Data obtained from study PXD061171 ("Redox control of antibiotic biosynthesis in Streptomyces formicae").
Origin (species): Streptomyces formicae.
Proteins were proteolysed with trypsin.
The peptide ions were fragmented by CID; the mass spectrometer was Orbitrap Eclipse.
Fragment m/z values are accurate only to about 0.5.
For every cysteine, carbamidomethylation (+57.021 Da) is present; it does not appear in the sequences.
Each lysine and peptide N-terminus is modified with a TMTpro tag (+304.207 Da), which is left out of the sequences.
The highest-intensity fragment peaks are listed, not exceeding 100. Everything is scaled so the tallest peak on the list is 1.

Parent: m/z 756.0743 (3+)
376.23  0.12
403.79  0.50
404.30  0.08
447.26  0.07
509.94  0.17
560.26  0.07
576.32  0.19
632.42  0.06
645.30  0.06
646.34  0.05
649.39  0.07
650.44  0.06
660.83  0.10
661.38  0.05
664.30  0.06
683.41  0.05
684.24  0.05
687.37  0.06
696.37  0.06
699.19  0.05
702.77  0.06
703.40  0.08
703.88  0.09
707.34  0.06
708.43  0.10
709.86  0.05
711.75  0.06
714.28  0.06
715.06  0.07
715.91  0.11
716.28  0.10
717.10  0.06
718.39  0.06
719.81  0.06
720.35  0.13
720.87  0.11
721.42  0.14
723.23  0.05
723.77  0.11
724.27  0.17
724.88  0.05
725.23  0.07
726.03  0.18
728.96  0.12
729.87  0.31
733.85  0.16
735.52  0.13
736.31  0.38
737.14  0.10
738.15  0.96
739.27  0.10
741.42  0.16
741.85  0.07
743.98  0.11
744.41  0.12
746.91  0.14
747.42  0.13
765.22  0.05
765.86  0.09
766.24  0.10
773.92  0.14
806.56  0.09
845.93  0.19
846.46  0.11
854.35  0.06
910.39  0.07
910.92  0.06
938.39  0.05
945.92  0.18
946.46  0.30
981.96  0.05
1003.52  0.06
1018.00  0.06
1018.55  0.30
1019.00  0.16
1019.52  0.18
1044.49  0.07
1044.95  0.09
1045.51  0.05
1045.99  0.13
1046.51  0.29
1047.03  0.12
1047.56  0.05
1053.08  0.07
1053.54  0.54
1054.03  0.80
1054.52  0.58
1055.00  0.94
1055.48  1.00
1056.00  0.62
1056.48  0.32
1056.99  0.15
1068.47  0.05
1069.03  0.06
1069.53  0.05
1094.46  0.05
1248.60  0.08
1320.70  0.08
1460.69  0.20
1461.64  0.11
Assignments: [(735.52, "y4"), (806.56, "y5"), (403.79, "y5²⁺"), (1018.55, "y7"), (509.94, "y7²⁺"), (560.26, "y8²⁺"), (632.42, "y10²⁺"), (1320.70, "y11"), (660.83, "y11²⁺"), (765.86, "y13²⁺"), (845.93, "y14²⁺"), (910.39, "y15²⁺"), (945.92, "y16²⁺"), (376.23, "b1"), (447.26, "b2"), (576.32, "b3"), (736.31, "b4"), (946.46, "b6"), (1003.52, "b7"), (1248.60, "b10"), (1460.69, "b12"), (1046.51, "b16²⁺"), (708.43, "y12-H2O²⁺ or a4"), (737.14, "b4 iso1"), (1461.64, "b12 iso1")]
ID: AAECPLGSGTPDAAGKR
Confidence: 99%
Mods: only the fixed ones; Calculated monoisotopic mass: 2265.2033 Da; Precursor error: -1.0 ppm; Backbone bonds with an ion: 11 of 16; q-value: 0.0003; Taxon: Streptomyces formicae; Observed mass: 2265.201 Da; Stretches of unproven order: P5-L6, S8-G9, P11-D12, A14-K16